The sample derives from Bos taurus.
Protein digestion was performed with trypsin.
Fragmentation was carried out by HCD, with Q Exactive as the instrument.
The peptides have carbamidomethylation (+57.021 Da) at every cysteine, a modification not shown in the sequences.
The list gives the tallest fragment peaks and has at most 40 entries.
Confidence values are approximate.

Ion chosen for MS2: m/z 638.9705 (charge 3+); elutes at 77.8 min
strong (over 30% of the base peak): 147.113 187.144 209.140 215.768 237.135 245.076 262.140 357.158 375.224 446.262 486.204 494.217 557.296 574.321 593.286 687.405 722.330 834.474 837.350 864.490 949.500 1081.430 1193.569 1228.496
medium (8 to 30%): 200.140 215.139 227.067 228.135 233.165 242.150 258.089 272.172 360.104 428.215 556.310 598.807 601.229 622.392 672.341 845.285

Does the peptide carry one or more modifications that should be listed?
Negative.

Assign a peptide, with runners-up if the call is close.
HVPCVEDEDFIQALDK
Estimated confidence: 99%

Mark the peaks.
{"147.113": "y1", "209.140": "a2", "227.067": "int ED-H2O", "237.135": "b2", "242.150": "int IQ", "245.076": "int ED", "258.089": "int PC", "262.140": "y2", "357.158": "int VPC", "360.104": "int DED", "375.224": "y3", "428.215": "int QALD", "446.262": "y4", "486.204": "int PCVE", "494.217": "b4", "556.310": "y5-H2O", "557.296": "y5-NH3", "574.321": "y5", "593.286": "b5", "601.229": "int PCVED", "687.405": "y6", "722.330": "b6", "834.474": "y7", "837.350": "b7", "949.500": "y8", "1081.430": "b9", "1193.569": "y10", "1228.496": "b10"}

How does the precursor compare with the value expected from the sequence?
Theory gives m/z 638.9683; the error is then +3.5 ppm.

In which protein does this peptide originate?
Regulator of nonsense transcripts 2 (UPF2, A0A3Q1LRF2), residues 1112 to 1127.

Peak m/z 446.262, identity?
m/z: 446.262 | Ion: y4 | Description: the last 4 residues (ALDK), charge 1+